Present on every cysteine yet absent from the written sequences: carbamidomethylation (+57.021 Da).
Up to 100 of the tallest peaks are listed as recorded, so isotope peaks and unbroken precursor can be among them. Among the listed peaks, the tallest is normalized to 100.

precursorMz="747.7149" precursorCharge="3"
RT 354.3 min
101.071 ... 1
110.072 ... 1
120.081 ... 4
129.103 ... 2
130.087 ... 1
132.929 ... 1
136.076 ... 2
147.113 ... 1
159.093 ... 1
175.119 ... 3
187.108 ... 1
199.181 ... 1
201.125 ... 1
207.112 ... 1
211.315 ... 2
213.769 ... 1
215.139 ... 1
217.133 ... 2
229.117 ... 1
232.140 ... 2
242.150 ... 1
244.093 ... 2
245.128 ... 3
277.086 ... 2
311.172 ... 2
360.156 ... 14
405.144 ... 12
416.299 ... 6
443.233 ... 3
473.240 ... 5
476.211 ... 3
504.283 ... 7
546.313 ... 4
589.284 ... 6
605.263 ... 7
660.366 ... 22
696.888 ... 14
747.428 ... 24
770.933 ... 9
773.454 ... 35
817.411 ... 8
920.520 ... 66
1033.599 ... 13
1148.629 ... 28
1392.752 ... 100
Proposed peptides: {"M[Oxidation]EQLSPFPFDLFIEDLKR": "high, 99%"}
Mods: oxidation on M1; Chemical formula: C104H157N23O30S; Theoretical neutral mass: 2240.1187 Da; Matched intensity: 77%; Cleavages seen: 11 of 17; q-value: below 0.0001; Residues whose order the peaks leave open: M1-E2, L4-S5, P6-F7, P8-F9, E14-D15, L16-K17
Interpreted peaks:
175.12 y1
416.30 y3
660.37 y5
773.45 y6
920.52 y7
1033.60 y8
1148.63 y9
1392.75 y11
277.09 b2
405.14 b3
605.26 b5
201.13 internal-LS
217.13 internal-PF-CO
229.12 internal-DL
242.15 internal-QL
245.13 internal-PF
360.16 internal-PFD
473.24 internal-PFDL
101.07 imm(Q)
120.08 imm(F)

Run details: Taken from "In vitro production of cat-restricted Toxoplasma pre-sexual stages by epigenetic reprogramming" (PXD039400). Organisms in this study: Homo sapiens and Toxoplasma gondii RH. The sample: strain: RH AP2XII-1 mAID / AP2XI-2 mAID; material: infected human foreskin fibroblast cells; genotype: AP2XII-1 and AP2XI-2 conditional double knockdown (auxin-inducible degron); treatment: indole-3-acetic acid (AP2 depletion); time: 48 h; medium: DMEM with 10% fetal bovine serum. Proteolysis: trypsin. The instrument used was Q Exactive HF.